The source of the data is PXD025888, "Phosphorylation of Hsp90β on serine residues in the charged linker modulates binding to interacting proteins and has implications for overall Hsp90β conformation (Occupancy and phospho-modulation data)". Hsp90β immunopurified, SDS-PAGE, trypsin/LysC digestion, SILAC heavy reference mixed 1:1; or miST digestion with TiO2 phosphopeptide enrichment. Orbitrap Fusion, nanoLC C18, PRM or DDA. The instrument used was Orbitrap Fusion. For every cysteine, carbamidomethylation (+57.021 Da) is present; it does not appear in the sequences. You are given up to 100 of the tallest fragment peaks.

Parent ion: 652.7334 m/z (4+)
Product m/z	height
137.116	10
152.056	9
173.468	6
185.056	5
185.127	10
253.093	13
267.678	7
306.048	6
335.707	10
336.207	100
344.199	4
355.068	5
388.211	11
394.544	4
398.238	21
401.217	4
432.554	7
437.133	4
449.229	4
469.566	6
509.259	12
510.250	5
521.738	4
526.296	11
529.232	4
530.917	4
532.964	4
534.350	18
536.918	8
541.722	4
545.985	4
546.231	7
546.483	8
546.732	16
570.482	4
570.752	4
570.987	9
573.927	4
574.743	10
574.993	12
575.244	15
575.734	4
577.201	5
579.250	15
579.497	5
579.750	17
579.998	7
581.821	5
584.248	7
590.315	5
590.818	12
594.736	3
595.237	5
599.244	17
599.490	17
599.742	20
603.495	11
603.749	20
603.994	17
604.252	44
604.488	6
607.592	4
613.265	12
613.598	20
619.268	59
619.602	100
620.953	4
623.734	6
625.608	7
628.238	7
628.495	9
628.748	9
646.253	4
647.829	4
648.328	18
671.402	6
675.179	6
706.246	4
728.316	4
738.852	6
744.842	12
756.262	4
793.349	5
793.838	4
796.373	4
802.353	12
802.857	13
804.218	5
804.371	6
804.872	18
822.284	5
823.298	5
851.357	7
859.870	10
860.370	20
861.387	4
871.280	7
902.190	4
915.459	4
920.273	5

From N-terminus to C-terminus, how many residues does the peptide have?
Peptide length = 20 residues.

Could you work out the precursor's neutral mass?
2606.904 Da, found by subtracting 1.00728 from the m/z and multiplying the difference by 4.

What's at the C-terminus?
Arginine (R)

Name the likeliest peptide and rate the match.
* DDS[Phospho]HS[Phospho]AEDS[Phospho]EDEK[Label:13C(6)15N(2)]EDHK[Label:13C(6)15N(2)]NVR[Label:13C(6)15N(4)] | confident, 99%

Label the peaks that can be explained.
185.13 [y1], 398.24 [y3], 534.35 [y4], 267.68 [y4(2+)], 671.40 [y5], 336.21 [y5(2+)], 915.46 [y7], 526.30 [y8(2+)], 590.82 [y9(2+)], 648.33 [y10(2+)], 432.55 [y10(3+)], 902.19 [b7], 449.23 [y7-H2O(2+)], 581.82 [y9-H2O(2+)], 804.87 [y13-H3PO4(2+)], 437.13 [b4-H3PO4], 675.18 [b6-H3PO4], 804.22 [b7-H3PO4], 920.27 [b15-H3PO4(2+)], 628.24 [p-H3PO4(4+)], 388.21 [internal HK[Label:13C(6)15N(2)]N], 628.50 [p-H3PO4(4+) isotope], 628.75 [p-H3PO4(4+) 2nd isotope]

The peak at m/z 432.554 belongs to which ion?
Identity of m/z 432.554: y10(3+) - the last 10 residues (DEKEDHKNVR), charge 3+.